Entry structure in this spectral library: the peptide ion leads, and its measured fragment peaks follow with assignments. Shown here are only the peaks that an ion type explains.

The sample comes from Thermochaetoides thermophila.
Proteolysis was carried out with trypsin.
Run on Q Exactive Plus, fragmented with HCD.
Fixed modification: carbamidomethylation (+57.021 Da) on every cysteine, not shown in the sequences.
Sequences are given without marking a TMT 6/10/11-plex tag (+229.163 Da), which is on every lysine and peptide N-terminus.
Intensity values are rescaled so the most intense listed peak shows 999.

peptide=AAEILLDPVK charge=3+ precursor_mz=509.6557
[169.133]=112 int(PV-CO);
[185.092]=36 int(DP-CO);
[197.128]=43 int(PV);
[199.180]=28 int(IL-CO);
[201.123]=14 int(LD-CO);
[213.087]=27 int(DP);
[227.175]=29 int(IL);
[229.118]=41 int(LD);
[230.170]=110 intact tag;
[286.701]=354 y3(2+);
[301.207]=33 b1;
[312.155]=15 int(DPV);
[342.201]=35 int(LLD);
[344.215]=32 y4(2+);
[372.244]=46 b2;
[376.275]=633 y1;
[473.291]=42 a3;
[475.343]=322 y2;
[501.286]=557 b3;
[554.386]=12 y3-H2O;
[572.396]=986 y3;
[586.375]=86 a4;
[614.370]=999 b4;
[669.416]=11 y4-H2O;
[687.423]=211 y4;
[699.460]=44 a5;
[709.442]=11 b5-H2O;
[727.454]=699 b5;
[800.507]=50 y5;
[840.538]=74 b6;
[955.565]=214 b7
Reliability: 99%